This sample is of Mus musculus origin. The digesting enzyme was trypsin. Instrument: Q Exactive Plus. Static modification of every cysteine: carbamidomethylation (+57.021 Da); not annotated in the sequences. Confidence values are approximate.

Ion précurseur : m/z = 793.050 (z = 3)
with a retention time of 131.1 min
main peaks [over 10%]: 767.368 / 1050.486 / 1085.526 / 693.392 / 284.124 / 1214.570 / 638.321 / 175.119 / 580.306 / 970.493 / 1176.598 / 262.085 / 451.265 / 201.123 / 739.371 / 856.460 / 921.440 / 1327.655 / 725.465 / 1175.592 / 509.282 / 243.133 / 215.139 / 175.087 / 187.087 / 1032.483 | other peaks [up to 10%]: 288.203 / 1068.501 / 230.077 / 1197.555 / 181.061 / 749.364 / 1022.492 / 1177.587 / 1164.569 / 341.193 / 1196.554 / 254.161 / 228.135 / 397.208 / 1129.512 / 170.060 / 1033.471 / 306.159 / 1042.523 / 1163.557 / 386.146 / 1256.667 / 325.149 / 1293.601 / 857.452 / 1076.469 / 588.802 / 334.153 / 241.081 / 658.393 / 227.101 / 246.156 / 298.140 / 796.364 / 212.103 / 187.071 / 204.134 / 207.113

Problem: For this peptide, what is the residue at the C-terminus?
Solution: Arginine (R)

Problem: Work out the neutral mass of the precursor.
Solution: The expression (m/z − 1.00728) × 3 evaluates to 2376.128 Da.

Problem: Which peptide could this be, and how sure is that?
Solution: {"RPSPAEEPGELEDNYLEYLR": "confident"}

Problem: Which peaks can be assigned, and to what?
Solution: [(175.119, "y1"), (187.071, "int. GE"), (215.139, "int. EL-28"), (227.101, "int. EP"), (230.077, "int. DN"), (243.133, "int. EL"), (254.161, "b2"), (284.124, "int. EPG"), (288.203, "y2"), (298.140, "int. PAE"), (341.193, "b3"), (397.208, "int. PGEL"), (451.265, "y3"), (509.282, "b5"), (580.306, "y4"), (638.321, "b6"), (693.392, "y5"), (739.371, "a7"), (749.364, "b7-18"), (767.368, "b7"), (856.460, "y6"), (921.440, "b9"), (970.493, "y7"), (1022.492, "a10"), (1032.483, "b10-18"), (1033.471, "b10-17"), (1050.486, "b10"), (1068.501, "y8-17"), (1085.526, "y8"), (1163.557, "b11"), (1164.569, "b11+i"), (1196.554, "y9-18"), (1197.555, "y9-17"), (1214.570, "y9"), (1327.655, "y10")]

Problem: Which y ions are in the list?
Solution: y1, y2, y3, y4, y5, y6, y7, y8, y9 and y10.